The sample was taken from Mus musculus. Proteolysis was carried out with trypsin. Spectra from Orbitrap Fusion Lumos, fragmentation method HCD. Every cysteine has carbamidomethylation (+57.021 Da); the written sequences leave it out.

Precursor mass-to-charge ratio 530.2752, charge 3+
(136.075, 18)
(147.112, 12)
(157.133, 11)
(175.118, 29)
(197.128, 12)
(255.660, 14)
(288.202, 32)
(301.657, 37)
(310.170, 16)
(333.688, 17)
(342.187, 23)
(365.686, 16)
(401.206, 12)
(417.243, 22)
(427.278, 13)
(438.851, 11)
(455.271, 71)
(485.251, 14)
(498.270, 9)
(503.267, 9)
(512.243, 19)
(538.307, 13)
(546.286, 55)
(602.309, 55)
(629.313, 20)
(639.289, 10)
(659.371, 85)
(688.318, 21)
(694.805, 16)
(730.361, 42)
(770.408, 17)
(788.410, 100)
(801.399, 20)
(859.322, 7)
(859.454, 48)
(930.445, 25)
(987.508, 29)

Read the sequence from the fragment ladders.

With m/z 530.2752 and charge 3+, the precursor has a neutral mass of 1587.804 Da.

y series, reading in from the C-terminus, initial value water plus a proton (19.018):
y1 175.118: +156.100 = R
y2 288.202: +113.084 = L/I
y3 417.243: +129.041 = E
y4 546.286: +129.043 = E
y5 659.371: +113.085 = L/I
y6 788.410: +129.039 = E
y7 859.454: +71.044 = A
y8 987.508: +128.054 = Q
End of the y ladder to MH+: 601.30 = a gap of unknown composition

Reading the b ions from the N-terminus, with a proton (1.007) as the start:
b 342.187: +341.180 = a gap of unknown composition
b 455.271: +113.084 = L/I
b 602.309: +147.038 = M(+15.99)
b 730.361: +128.052 = Q
b 801.399: +71.038 = A
b 930.445: +129.046 = E

These steps get as far as <341.180>LM(+15.99)QAELEELR, leaving the gaps open. Mass does not tell L from I, so L stands for either.

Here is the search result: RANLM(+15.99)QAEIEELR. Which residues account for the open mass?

341.180 Da is RAN, whose residues add up to 341.181.
Calculated mass 1587.804 Da; observed 1587.804 Da.

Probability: 99%
Fragment assignments:
- 175.118: y1
- 288.202: y2
- 301.657: b5++
- 342.187: b3
- 365.686: b6++
- 401.206: b7++
- 417.243: y3
- 427.278: a4
- 455.271: b4
- 485.251: y8-H2O++
- 538.307: b5-CH4SO
- 546.286: y4
- 602.309: b5
- 659.371: y5
- 730.361: b6
- 770.408: y6-H2O
- 788.410: y6
- 801.399: b7
- 859.454: y7
- 930.445: b8
- 987.508: y8